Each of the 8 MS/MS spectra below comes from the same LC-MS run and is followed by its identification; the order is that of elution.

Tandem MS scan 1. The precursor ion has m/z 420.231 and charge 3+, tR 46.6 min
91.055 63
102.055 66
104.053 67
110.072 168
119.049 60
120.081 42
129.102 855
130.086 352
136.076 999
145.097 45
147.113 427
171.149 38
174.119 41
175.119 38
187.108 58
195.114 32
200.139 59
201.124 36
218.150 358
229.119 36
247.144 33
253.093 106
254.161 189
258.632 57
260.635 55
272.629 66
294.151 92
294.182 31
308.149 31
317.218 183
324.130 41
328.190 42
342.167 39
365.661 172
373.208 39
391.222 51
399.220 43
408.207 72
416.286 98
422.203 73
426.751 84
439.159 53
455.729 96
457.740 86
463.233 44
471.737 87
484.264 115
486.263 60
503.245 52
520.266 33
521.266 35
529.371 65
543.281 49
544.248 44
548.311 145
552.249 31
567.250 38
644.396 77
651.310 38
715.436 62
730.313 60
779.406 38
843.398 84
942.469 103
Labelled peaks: 147.113 (y1), 218.150 (y2), 317.218 (y3), 416.286 (y4), 529.371 (y5), 644.396 (y6), 715.436 (y7), 426.751 (y8^2), 484.264 (y9^2), 548.311 (y10^2), 544.248 (b4), 272.629 (b4^2), 308.149 (b5^2), 730.313 (b6), 365.661 (b6^2), 843.398 (b7), 422.203 (b7^2), 942.469 (b8), 471.737 (b8^2), 521.266 (b9^2), 129.102 (y1-H2O), 130.086 (y1-NH3), 200.139 (y2-H2O), 201.124 (y2-NH3), 229.119 (internal DI), 253.093 (internal DH), 324.130 (internal DHA), 439.159 (internal DHAD), 110.072 (immonium H), 136.076 (immonium Y)
Proposed sequence: YKDHADIVVAK
Estimated confidence: confident, 99%
Other candidates: none
Formula: C57H91N15O17
Matched intensity: 73%
Bonds covered: 10 of 10
From protein: Protein disulfide-isomerase (NEMVEDRAFT_v1g118540, A7SHH5)

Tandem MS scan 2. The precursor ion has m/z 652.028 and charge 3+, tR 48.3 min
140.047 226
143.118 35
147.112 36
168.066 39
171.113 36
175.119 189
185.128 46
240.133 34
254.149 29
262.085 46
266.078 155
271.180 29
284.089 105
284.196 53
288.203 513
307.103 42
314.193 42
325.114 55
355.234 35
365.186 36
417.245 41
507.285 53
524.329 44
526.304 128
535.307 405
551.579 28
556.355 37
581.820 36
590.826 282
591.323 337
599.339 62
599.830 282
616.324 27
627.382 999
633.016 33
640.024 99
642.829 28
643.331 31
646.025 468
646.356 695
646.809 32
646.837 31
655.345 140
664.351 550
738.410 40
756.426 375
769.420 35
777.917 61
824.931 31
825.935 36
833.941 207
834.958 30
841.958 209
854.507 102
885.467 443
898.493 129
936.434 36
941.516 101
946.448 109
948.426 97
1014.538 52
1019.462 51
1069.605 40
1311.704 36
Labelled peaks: 175.119 (y1), 288.203 (y2), 417.245 (y3), 627.382 (y5), 314.193 (y5^2), 756.426 (y6), 885.467 (y7), 507.285 (y8^2), 777.917 (y13^2), 841.958 (y14^2), 599.339 (y15^3), 556.355 (b5), 941.516 (b9), 1069.605 (b10), 535.307 (b10^2), 599.830 (b11^2), 664.351 (b12^2), 769.420 (b14^2), 833.941 (b15^2), 271.180 (y2-NH3), 738.410 (y6-H2O), 642.829 (y11-NH3^2), 254.149 (b3-H2O), 526.304 (b10-H2O^2), 590.826 (b11-H2O^2), 655.345 (b12-H2O^2), 824.931 (b15-H2O^2), 646.025 (p-H2O^3), 646.356 (p-NH3^3), 591.323 (b11-H2O^2 iso1), 643.331 (y11-NH3^2 iso1)
Proposed sequence: GTLKRPSSNKEEPIEIR
Estimated confidence: confident, 99%
Other candidates: none
Formula: C83H144N26O28
Matched intensity: 78%
Bonds covered: 11 of 16
From protein: Calponin-homology (CH) domain-containing protein (NEMVEDRAFT_v1g239614, A7RNL3)

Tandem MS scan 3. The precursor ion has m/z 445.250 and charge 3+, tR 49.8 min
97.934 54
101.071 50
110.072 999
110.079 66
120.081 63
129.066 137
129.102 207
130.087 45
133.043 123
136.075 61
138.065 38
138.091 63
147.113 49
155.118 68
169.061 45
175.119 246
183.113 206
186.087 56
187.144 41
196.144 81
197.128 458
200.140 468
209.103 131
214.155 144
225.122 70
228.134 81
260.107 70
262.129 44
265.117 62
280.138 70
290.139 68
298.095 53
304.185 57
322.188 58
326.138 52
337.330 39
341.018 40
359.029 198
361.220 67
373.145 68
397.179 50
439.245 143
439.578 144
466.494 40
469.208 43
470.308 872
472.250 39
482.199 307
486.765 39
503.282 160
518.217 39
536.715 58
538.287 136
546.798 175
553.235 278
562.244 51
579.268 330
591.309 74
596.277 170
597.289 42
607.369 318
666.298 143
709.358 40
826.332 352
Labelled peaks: 175.119 (y1), 470.308 (y4), 607.369 (y5), 304.185 (y5^2), 503.282 (y9^2), 546.798 (y10^2), 538.287 (y10-NH3^2), 225.122 (b2-NH3), 596.277 (b6-H2O), 709.358 (b7-H2O), 101.071 (a1), 214.155 (a2), 439.245 (p-H2O^3), 439.578 (p-NH3^3), 197.128 (internal PV), 200.140 (internal NI-CO), 228.134 (internal NI), 373.145 (internal SGNN), 110.072 (immonium H)
Proposed sequence: QLSGNNIHPVVR
Estimated confidence: fairly confident, 90%
Other candidates: none
Formula: C57H96N20O17
Matched intensity: 53%
Bonds covered: 5 of 11
From protein: C2 domain-containing protein (NEMVEDRAFT_v1g98802, A7RZG6)

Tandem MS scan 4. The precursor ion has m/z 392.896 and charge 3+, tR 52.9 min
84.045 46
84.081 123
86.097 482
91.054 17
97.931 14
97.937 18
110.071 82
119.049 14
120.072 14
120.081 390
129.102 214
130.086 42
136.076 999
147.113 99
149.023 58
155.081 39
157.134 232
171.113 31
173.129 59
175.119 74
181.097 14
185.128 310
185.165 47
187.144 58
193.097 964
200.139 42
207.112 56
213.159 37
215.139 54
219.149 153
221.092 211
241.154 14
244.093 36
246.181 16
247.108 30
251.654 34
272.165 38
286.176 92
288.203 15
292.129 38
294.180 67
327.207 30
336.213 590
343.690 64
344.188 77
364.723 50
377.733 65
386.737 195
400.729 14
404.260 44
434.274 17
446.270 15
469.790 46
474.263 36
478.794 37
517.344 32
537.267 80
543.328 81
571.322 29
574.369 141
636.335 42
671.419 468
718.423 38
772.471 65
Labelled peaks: 147.113 (y1), 404.260 (y3), 517.344 (y4), 574.369 (y5), 671.419 (y6), 336.213 (y6^2), 772.471 (y7), 386.737 (y7^2), 478.794 (y9^2), 221.092 (b2), 292.129 (b3), 129.102 (y1-H2O), 130.086 (y1-NH3), 327.207 (y6-H2O^2), 377.733 (y7-H2O^2), 434.274 (y8-H2O^2), 469.790 (y9-H2O^2), 193.097 (a2), 155.081 (internal PG), 157.134 (internal AL-CO), 171.113 (internal GL), 185.128 (internal AL), 187.144 (internal LT-CO), 215.139 (internal LT), 286.176 (internal ALT), 84.081 (immonium K-NH3), 86.097 (immonium L/I), 136.076 (immonium Y)
Proposed sequence: GYALTPGLTRK
Estimated confidence: confident, 99%
Other candidates: none
Formula: C53H89N15O15
Matched intensity: 75%
Bonds covered: 8 of 10

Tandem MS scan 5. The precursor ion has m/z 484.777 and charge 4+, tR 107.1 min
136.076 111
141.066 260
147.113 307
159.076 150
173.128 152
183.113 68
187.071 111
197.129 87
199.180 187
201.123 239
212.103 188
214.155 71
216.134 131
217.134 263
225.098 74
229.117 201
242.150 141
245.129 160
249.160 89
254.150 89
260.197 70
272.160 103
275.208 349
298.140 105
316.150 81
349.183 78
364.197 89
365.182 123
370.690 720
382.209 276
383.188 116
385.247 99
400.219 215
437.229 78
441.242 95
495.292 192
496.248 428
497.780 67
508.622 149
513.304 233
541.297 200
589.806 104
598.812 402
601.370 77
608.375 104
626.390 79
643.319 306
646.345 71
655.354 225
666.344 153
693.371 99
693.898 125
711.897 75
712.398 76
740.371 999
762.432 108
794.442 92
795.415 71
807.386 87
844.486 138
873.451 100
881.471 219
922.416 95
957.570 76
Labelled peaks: 147.113 (y1), 260.197 (y2), 601.370 (y5), 844.486 (y7), 957.570 (y8), 693.898 (y13^2), 762.432 (y14^2), 508.622 (y14^3), 187.071 (b2), 159.076 (a2), 272.160 (a3)
Proposed sequence: ADLIHSAASLLDKNNLLK
Estimated confidence: fairly confident, 90%
Other candidates: none
Formula: C85H146N24O27
Matched intensity: 13%
Bonds covered: 8 of 17
From protein: U5 small nuclear ribonucleoprotein 200 kDa helicase (NEMVEDRAFT_v1g158557, A7RH22)
Further peaks fit a co-eluting peptide: QLSAILLDSLSKFEDKK/4 at m/z 484.53, with 242.150 (b2), 275.208 (y2), 400.219 (b4), 513.304 (b5), 626.390 (b6), 666.344 (y5), 794.442 (y6), 881.471 (y7)

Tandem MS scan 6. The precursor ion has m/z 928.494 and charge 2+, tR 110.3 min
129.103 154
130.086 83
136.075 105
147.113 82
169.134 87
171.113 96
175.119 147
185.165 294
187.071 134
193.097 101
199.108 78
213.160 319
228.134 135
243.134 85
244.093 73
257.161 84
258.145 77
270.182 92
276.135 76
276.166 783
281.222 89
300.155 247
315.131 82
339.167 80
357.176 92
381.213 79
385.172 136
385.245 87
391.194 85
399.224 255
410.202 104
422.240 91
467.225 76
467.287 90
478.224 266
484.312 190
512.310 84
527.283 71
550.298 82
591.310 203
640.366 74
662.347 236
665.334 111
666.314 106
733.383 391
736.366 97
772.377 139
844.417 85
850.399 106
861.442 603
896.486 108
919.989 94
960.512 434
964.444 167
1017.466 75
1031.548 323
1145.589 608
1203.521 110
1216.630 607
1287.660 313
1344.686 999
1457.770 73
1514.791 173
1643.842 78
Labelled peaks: 175.119 (y1), 276.166 (y2), 391.194 (y3), 478.224 (y4), 591.310 (y5), 662.347 (y6), 733.383 (y7), 861.442 (y8), 960.512 (y9), 1031.548 (y10), 1145.589 (y11), 1216.630 (y12), 1287.660 (y13), 1344.686 (y14), 1457.770 (y15), 1514.791 (y16), 1643.842 (y17), 213.160 (b2), 399.224 (b4), 512.310 (b5), 640.366 (b7), 896.486 (b10), 844.417 (y8-NH3), 381.213 (b4-H2O), 185.165 (a2), 484.312 (a5), 919.989 (p-NH3^2), 171.113 (internal GL), 187.071 (internal EG), 228.134 (internal VQ), 243.134 (internal LE), 300.155 (internal LEG), 357.176 (internal EGLG)
Proposed sequence: VLEGLGAANAVQAALSDTR
Estimated confidence: confident, 99%
Other candidates: none
Formula: C78H134N24O28
Matched intensity: 74%
Bonds covered: 17 of 18
From protein: Tudor domain-containing protein (NEMVEDRAFT_v1g246510, A7SP53)

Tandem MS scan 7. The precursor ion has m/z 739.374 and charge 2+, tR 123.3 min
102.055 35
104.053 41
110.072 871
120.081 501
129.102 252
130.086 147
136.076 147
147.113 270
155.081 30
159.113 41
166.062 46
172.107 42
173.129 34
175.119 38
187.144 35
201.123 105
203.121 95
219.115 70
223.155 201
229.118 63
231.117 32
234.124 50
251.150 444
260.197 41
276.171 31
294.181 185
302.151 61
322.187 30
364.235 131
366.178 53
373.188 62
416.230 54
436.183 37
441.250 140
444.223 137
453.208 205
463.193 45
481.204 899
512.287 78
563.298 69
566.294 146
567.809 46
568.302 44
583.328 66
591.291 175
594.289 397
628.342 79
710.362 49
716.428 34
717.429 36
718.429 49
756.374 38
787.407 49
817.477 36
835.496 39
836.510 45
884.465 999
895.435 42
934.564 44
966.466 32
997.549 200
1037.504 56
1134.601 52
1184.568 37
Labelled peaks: 147.113 (y1), 294.181 (y2), 441.250 (y3), 512.287 (y4), 583.328 (y5), 787.407 (y7), 884.465 (y8), 997.549 (y9), 1134.601 (y10), 567.809 (y10^2), 481.204 (b4), 594.289 (b5), 895.435 (b8), 966.466 (b9), 1037.504 (b10), 1184.568 (b11), 129.102 (y1-H2O), 130.086 (y1-NH3), 276.171 (y2-H2O), 566.294 (y5-NH3), 463.193 (b4-H2O), 453.208 (a4), 155.081 (internal PG), 201.123 (internal DI-CO), 219.115 (internal FA), 223.155 (internal IH-CO), 229.118 (internal DI), 251.150 (internal IH), 302.151 (internal PGF), 364.235 (internal IHL), 366.178 (internal DIH), 373.188 (internal PGFA), 444.223 (internal PGFAA), 591.291 (internal PGFAAF), 110.072 (immonium H), 120.081 (immonium F)
Proposed sequence: DDIHLPGFAAFFK
Estimated confidence: confident, 98%
Other candidates: none
Formula: C72H100N16O18
Matched intensity: 84%
Bonds covered: 9 of 12
From protein: Ferritin (NEMVEDRAFT_v1g208427, A7S8I5)

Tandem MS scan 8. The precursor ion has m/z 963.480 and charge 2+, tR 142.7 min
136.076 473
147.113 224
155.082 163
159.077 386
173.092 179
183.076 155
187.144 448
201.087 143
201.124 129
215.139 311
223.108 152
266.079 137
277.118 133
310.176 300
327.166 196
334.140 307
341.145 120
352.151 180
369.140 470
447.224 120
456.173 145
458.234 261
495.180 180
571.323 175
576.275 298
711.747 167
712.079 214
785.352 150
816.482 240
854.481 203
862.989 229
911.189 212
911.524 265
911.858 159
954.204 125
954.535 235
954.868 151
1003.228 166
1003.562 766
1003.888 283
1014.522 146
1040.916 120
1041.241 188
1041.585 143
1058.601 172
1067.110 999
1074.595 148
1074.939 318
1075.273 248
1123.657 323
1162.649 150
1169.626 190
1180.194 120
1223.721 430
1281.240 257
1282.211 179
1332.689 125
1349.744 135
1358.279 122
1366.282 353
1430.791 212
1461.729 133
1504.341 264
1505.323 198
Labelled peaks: 147.113 (y1), 854.481 (y8), 1169.626 (y11), 1332.689 (y12), 1461.729 (y13), 352.151 (b3), 334.140 (b3-H2O), 447.224 (b4-H2O), 223.108 (a2), 136.076 (immonium Y)
Proposed sequence: SYTIEYSLDGALFTAFK
Estimated confidence: fairly confident, 90%
Other candidates: none
Formula: C91H132N18O28
Matched intensity: 14%
Bonds covered: 6 of 16
From protein: Uncharacterized protein (NEMVEDRAFT_v1g247592, A7SV43)

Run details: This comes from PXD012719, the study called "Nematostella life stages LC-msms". Species of origin: Nematostella vectensis. Proteolytic enzyme: trypsin. Instrument used: Q Exactive. Fragmentation used: HCD.